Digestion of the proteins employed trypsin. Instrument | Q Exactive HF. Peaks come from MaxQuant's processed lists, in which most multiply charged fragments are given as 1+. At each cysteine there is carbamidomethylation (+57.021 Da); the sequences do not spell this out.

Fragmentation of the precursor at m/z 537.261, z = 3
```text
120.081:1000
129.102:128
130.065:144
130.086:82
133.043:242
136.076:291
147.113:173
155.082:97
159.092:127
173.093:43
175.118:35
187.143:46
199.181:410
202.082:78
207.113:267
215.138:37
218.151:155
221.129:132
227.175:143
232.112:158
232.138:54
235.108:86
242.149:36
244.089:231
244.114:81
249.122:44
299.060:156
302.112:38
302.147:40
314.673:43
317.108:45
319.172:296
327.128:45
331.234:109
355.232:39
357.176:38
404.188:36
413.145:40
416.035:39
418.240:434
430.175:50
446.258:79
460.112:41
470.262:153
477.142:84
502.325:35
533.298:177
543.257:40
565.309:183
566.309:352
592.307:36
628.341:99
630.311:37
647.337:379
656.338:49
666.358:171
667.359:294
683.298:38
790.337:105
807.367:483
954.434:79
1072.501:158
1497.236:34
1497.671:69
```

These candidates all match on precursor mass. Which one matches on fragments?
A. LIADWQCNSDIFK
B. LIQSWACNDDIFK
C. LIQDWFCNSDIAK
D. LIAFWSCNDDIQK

C; LIQDWFCNSDIAK. The b and y ion matches total 2 for A, 4 for B, 13 for C and 2 for D.

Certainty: very strong, 99%
Marked peaks:
mz,ion
120.081,immonium F
807.367,y7
199.181,a2
647.337,y6
133.043,immonium C(cam)
533.298,y5
147.113,y1
218.151,y2
470.262,b4
227.175,b2
129.102,y1-H2O
159.092,immonium W
331.234,y3
790.337,y7-NH3
628.341,a5
477.142,internal CNSD
130.086,y1-NH3
954.434,y8
446.258,y4
202.082,internal NS
430.175,internal QDW
656.338,b5
317.108,internal NSD
543.257,internal IQDW
355.232,b3
302.112,internal DW
357.176,internal IQD
683.298,y11-H2O++
630.311,y6-NH3
404.188,y7++
242.149,internal IQ